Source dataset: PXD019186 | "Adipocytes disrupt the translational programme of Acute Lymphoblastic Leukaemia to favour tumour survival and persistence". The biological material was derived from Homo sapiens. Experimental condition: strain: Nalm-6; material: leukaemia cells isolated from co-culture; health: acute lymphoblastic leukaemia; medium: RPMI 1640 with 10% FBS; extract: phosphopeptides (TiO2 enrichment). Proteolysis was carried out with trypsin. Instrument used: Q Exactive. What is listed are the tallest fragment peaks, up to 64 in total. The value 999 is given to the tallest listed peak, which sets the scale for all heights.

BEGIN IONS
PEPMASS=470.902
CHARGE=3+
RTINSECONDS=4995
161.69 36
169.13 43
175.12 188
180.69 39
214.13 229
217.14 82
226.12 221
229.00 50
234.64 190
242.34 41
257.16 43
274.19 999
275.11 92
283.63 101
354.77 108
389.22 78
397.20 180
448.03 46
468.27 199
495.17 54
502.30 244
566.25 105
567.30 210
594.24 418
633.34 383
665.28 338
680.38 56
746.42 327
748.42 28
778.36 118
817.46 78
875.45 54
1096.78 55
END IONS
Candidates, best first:
- RGS(ph)NVALMLDVR: near certain
Modifications: phosphorylation on S3 | Elemental formula: C55H100N19O20PS | Monoisotopic mass: 1409.6850 Da | Intensity explained: 74% | Bonds covered: 9 of 11 | Protein: Tyrosine-protein phosphatase non-receptor type 7 (PTPN7, P35236) | Measured neutral mass: 1409.684 Da | Residues whose order the peaks leave open: R1-G2, S3-N4
What each peak is: y2 = 274.19, b5 = 594.24, y5 = 633.34, b6 = 665.28, y6 = 746.42, y4 = 502.30, b2 = 214.13, b6-H3PO4 = 567.30, y1 = 175.12, b4-H3PO4 = 397.20, b7 = 778.36, a5 = 566.25, y7 = 817.46, y3 = 389.22, b7-H3PO4 = 680.38, b4 = 495.17, y2-NH3 = 257.16